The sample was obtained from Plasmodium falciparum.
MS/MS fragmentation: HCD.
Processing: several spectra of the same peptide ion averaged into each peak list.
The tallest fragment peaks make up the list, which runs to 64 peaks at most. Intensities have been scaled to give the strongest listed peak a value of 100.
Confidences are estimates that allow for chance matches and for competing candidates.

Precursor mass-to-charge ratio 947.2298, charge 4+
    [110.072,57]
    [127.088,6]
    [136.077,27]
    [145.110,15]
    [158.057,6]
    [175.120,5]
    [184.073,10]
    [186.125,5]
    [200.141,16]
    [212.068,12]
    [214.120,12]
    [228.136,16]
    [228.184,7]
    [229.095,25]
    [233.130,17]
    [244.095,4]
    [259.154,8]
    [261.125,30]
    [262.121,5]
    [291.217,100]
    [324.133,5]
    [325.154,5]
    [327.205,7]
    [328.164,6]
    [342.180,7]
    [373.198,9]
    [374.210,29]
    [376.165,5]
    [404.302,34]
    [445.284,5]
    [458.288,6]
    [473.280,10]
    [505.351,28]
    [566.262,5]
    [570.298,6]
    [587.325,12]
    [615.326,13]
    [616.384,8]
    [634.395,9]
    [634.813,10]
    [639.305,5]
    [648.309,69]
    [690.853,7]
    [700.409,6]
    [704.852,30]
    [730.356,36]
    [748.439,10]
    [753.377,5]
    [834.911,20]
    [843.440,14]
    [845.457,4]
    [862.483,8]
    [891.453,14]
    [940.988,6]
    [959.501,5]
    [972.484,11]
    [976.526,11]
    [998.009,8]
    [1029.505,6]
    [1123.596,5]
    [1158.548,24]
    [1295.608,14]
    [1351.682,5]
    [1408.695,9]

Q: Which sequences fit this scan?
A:
1. (+144.10)-NNLEDIEGEHIPYLVNINNVNNFNNNETIK(+144.10) (prob. 0.99)

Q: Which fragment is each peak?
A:
y1	291.22
b10 2+	648.31
immonium H	110.07
b5	730.36
y2	404.30
b11 2+	704.85
int(PY)	261.13
int(IPY)	374.21
y3	505.35
immonium Y	136.08
int(NN)	229.10
b9	1158.55
b13 2+	834.91
int(PY-CO)	233.13
int(NL)	228.14
int(NL-CO)	200.14
tag ion	145.11
b6	843.44
b14 2+	891.45
b10	1295.61
b4	615.33
a4	587.33
int(VN)	214.12
y7	976.53
b7	972.48
y5	748.44
int(PYLV)	473.28
y4	634.40
b11	1408.70
b2	373.20
y6	862.48
b16 2+	998.01
b1	259.15
y4-H2O	616.38
int(NIN)	342.18
int(LVN)	327.21
b8	1029.51
int(NNV)	328.16
int(PYLVNI)	700.41
b15 2+	940.99
a3	458.29
y8	1123.60
b12 2+	753.38
y10	1351.68
int(GEH)	324.13
int(VN-CO)	186.13
int(NF)	262.12
b10-H2O 2+	639.31
int(NNF)	376.17
y7-NH3	959.50
y6-NH3	845.46
int(NE)	244.10

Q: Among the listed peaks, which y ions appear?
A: y1, y2, y3, y4, y5, y6, y7, y8 and y10.

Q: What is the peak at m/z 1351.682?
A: m/z 1351.682 is y10: the last 10 residues (NNFNNNETIK), charge 1+.

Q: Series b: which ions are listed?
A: b1, b2, b4, b5, b6, b7, b8, b9, b10, b11, b12, b13, b14, b15 and b16.